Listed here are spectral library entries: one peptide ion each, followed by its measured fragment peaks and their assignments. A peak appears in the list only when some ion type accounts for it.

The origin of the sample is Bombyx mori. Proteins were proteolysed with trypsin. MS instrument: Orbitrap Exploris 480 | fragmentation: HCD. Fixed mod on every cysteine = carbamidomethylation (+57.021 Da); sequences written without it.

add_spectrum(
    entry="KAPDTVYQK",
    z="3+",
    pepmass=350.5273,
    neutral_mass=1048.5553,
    mass=[129.103, 130.087, 136.077, 147.114, 182.131, 183.117, 200.141, 213.088, 257.163, 258.145, 264.137, 275.174, 292.131, 296.126, 314.137, 385.173, 412.222, 438.238, 485.273, 495.261, 513.270, 537.304],
    abundance=[66, 16, 100, 29, 4, 6, 18, 15, 16, 34, 5, 14, 30, 16, 31, 7, 19, 43, 5, 13, 12, 5],
    ann=["y1-H2O", "y1-NH3", "Imm-Y", "y1", "b2-H2O", "b2-NH3", "b2", "int PD", "y2-H2O", "y2-NH3", "int YQ-CO", "y2", "int YQ", "int PDT-H2O", "int PDT", "int APDT", "b4", "y3", "a5", "b5-H2O", "b5", "y4"]
)
How sure: 99%

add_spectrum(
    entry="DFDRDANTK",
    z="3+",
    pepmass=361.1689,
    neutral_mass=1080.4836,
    mass=[120.082, 129.103, 130.087, 147.114, 235.109, 248.163, 345.180, 352.692, 410.204, 483.738],
    abundance=[43, 100, 43, 63, 43, 12, 5, 8, 27, 6],
    ann=["Imm-F", "y1-H2O", "y1-NH3", "y1", "a2", "y2", "y3-NH3", "y6²⁺", "y7²⁺", "y8²⁺"]
)
How sure: 99%

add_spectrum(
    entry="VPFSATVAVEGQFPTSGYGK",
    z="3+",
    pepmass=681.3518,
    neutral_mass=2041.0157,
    mass=[169.135, 171.114, 186.089, 197.129, 201.125, 204.136, 229.119, 355.182, 511.254, 585.309, 603.318, 612.304, 648.332, 684.377, 702.390, 709.357, 755.414, 773.428, 856.427, 872.493, 1041.510],
    abundance=[15, 16, 25, 11, 11, 15, 10, 23, 21, 17, 16, 19, 11, 12, 18, 100, 15, 44, 31, 22, 15],
    ann=["a2", "int VA", "int GQ", "b2", "int TV", "y2", "int VE", "y7²⁺", "y5", "b6-H2O", "b6", "y6", "y19³⁺", "b7-H2O", "b7", "y7", "b8-H2O", "b8", "y8", "b9", "y10"]
)
How sure: 98%